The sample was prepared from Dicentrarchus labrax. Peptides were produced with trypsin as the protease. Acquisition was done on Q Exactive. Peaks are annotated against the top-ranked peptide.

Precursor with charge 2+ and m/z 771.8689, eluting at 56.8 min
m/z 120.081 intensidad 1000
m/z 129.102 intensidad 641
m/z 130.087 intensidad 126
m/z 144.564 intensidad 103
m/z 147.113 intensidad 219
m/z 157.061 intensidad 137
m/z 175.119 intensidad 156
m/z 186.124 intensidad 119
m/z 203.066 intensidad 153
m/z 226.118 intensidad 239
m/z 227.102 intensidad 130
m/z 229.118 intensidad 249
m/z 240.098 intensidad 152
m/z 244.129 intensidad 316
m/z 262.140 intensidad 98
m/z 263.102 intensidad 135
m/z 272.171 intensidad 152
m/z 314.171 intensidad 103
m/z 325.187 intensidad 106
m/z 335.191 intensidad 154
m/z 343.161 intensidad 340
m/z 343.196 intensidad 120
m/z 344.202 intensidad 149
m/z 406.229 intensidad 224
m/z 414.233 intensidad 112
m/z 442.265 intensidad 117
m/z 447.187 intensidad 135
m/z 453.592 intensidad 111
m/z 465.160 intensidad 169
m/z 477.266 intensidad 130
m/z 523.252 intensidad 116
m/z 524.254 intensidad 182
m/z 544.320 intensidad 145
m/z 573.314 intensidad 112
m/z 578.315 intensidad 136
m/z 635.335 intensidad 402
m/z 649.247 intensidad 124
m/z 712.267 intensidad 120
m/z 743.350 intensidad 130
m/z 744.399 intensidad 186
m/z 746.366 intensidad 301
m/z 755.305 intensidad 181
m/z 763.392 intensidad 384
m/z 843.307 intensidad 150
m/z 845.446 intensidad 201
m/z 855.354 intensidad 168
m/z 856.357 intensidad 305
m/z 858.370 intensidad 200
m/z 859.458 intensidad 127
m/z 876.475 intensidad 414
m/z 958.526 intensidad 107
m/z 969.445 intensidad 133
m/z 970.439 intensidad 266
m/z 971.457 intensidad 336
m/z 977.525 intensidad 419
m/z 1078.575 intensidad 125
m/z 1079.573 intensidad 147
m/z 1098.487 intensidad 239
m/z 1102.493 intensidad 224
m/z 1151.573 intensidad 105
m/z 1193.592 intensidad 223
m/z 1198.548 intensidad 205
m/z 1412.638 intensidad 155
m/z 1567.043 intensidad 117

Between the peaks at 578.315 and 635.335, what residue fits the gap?
Subtraction gives 57.020, which matches the residue mass of glycine (G) (57.021).

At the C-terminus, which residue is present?
K, that is, lysine.

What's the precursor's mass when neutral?
Neutral mass: 1541.723 Da; formula: (m/z − 1.00728) × 2.

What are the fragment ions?
120.08 -> imm(F) | 129.10 -> y1-H2O | 130.09 -> y1-NH3 | 147.11 -> y1 | 203.07 -> b2 | 226.12 -> int. TAA-H2O | 244.13 -> int. TAA | 325.19 -> int. TLQ-H2O | 335.19 -> y3 | 343.20 -> int. TLQ | 406.23 -> y4 | 465.16 -> b4 | 477.27 -> y5 | 578.32 -> y6 | 635.34 -> y7 | 649.25 -> b6-H2O | 746.37 -> y8-NH3 | 763.39 -> y8 | 859.46 -> y9-NH3 | 876.48 -> y9 | 977.53 -> y10 | 1078.58 -> y11 | 1079.57 -> y11 isotope | 1193.59 -> y12

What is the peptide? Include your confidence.
SDFDTTLQGTAASTK
Reliability: 0.99

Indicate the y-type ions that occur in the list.
y1, y3, y4, y5, y6, y7, y8, y9, y10, y11 and y12.